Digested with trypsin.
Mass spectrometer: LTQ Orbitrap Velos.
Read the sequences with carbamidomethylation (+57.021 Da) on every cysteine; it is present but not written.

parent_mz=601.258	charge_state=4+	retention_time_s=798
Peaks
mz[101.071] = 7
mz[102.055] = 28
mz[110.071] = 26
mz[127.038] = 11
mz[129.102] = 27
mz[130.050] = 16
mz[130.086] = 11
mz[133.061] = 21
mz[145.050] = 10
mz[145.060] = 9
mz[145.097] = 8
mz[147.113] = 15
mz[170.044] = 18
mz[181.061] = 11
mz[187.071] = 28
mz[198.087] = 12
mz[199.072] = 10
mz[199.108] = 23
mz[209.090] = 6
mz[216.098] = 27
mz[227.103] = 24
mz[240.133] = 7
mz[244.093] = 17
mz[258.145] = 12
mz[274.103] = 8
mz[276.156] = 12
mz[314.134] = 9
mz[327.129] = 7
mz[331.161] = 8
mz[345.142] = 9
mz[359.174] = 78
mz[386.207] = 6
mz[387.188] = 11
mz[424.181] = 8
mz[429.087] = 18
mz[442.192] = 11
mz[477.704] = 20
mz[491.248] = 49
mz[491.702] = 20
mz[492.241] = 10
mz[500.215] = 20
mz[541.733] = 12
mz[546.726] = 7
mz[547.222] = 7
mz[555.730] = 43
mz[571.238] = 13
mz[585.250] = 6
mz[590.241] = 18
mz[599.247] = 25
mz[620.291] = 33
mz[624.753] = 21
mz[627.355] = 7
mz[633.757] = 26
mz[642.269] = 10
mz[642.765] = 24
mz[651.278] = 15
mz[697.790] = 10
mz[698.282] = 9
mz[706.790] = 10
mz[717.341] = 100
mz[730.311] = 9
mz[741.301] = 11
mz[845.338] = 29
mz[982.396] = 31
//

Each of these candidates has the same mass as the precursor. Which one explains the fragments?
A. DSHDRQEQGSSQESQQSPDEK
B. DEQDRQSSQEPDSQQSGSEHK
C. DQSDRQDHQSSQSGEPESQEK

DQSDRQDHQSSQSGEPESQEK (C).

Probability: 99%
Fragment ions: {"imm. Q": 101.071, "imm. E": 102.055, "imm. H": 110.071, "y1-H2O": 129.102, "y1-NH3": 130.086, "int(SG)": 145.060, "y1": 147.113, "int(GE)": 187.071, "int(EP-CO)": 199.108, "int(EP-H2O)": 209.090, "a2": 216.098, "int(EP)": 227.103, "b2": 244.093, "y2-H2O": 258.145, "int(SGE)": 274.103, "y2": 276.156, "int(PES)": 314.134, "int(ESQ-H2O)": 327.129, "int(ESQ)": 345.142, "y6 2+": 359.174, "y3-H2O": 386.207, "y3-NH3": 387.188, "int(PESQ)": 442.192, "y4": 491.248, "b8 2+": 491.702, "b9-H2O 2+": 546.726, "b9-NH3 2+": 547.222, "b9 2+": 555.730, "int(PESQE)": 571.238, "b10-H2O 2+": 590.241, "b10 2+": 599.247, "y5": 620.291, "b11-H2O 2+": 633.757, "b11 2+": 642.765, "b12-H2O 2+": 697.790, "b12-NH3 2+": 698.282, "b12 2+": 706.790, "y6": 717.341, "b6": 730.311, "b13-H2O 2+": 741.301, "b7": 845.338, "b8": 982.396}